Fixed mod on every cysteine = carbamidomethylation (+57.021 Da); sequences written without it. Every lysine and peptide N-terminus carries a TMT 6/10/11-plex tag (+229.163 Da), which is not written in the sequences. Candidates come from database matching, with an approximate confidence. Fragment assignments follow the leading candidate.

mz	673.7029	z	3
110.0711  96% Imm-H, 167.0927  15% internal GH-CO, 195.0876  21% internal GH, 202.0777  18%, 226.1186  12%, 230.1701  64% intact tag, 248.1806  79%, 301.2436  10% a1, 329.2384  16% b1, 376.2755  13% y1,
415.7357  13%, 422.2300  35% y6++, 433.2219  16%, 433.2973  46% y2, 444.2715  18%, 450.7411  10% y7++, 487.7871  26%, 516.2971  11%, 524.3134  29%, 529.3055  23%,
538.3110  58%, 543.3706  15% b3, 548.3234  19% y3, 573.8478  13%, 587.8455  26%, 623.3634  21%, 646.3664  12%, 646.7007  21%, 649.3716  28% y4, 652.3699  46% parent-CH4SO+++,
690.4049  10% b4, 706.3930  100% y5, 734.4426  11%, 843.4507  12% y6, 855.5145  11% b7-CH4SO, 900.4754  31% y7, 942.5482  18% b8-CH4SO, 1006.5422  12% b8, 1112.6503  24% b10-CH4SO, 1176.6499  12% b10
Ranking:
1. VTLM[Oxidation]TGASLGHGTDGK | 99%
Modified residues: oxidation on M4; Elemental formula: C80[13C]8H149N21[15N]2O28S; Precursor mass error: -0.2 ppm; Explained intensity: 62%; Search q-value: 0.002; Precursor neutral mass: 2018.087 Da

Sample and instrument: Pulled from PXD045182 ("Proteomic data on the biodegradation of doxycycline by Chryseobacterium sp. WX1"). Species: Chryseobacterium sp. P567. Conditions of this sample: strain: WX1; material: cells; time: 24 h; medium: doxycycline degradation medium. The protease here was trypsin. Instrument: Orbitrap Exploris 480 (fragmentation by HCD).